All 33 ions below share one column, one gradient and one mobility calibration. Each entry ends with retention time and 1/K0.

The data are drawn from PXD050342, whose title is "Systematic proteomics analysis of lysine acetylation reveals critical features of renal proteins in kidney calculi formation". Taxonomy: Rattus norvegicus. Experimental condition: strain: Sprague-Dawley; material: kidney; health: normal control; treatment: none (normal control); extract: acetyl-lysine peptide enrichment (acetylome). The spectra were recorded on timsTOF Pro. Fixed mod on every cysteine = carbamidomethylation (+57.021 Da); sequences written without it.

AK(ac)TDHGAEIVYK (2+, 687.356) RT 13.6 min; 1/K0 = 1.014
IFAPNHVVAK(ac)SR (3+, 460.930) RT 20.6 min; 1/K0 = 0.788
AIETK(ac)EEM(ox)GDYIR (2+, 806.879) RT 22.6 min; 1/K0 = 1.055
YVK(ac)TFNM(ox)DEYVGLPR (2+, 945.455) RT 40.5 min; 1/K0 = 1.149
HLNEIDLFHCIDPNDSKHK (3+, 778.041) RT 31.3 min; 1/K0 = 0.973
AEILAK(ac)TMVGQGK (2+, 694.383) RT 33.2 min; 1/K0 = 1.016
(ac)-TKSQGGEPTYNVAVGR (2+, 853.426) RT 20.1 min; 1/K0 = 1.069
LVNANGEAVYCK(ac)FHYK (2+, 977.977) RT 32.2 min; 1/K0 = 1.264
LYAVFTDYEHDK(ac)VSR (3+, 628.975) RT 36.6 min; 1/K0 = 0.855
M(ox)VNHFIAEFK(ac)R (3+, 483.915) RT 31.9 min; 1/K0 = 0.763
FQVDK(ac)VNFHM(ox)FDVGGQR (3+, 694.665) RT 41.8 min; 1/K0 = 0.886
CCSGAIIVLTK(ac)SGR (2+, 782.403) RT 37.0 min; 1/K0 = 1.025
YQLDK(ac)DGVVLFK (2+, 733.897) RT 46.5 min; 1/K0 = 1.064
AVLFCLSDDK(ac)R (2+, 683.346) RT 40.7 min; 1/K0 = 1.001
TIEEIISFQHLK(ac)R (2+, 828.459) RT 43.5 min; 1/K0 = 1.126
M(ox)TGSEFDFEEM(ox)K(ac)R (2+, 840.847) RT 28.5 min; 1/K0 = 1.033
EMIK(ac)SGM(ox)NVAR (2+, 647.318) RT 14.6 min; 1/K0 = 0.961
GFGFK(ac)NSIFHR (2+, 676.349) RT 39.6 min; 1/K0 = 0.994
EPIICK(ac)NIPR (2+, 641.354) RT 31.0 min; 1/K0 = 0.970
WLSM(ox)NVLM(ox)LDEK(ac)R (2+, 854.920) RT 44.6 min; 1/K0 = 1.084
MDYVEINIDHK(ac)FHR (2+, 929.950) RT 37.3 min; 1/K0 = 1.207
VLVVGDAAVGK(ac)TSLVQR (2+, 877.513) RT 41.4 min; 1/K0 = 1.150
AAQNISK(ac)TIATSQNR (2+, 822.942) RT 19.1 min; 1/K0 = 1.046
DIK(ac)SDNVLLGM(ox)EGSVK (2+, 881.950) RT 37.1 min; 1/K0 = 1.095
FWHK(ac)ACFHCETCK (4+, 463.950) RT 19.2 min; 1/K0 = 0.820
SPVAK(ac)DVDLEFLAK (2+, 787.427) RT 48.2 min; 1/K0 = 1.150
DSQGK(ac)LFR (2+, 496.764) RT 22.9 min; 1/K0 = 0.836
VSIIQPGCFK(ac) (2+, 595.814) RT 46.2 min; 1/K0 = 0.900
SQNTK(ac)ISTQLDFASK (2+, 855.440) RT 33.2 min; 1/K0 = 1.098
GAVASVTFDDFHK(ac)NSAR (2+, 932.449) RT 31.1 min; 1/K0 = 1.213
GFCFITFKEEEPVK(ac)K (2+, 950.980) RT 42.2 min; 1/K0 = 1.207
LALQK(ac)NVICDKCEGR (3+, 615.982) RT 25.6 min; 1/K0 = 0.876
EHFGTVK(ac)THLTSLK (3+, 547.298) RT 24.5 min; 1/K0 = 0.807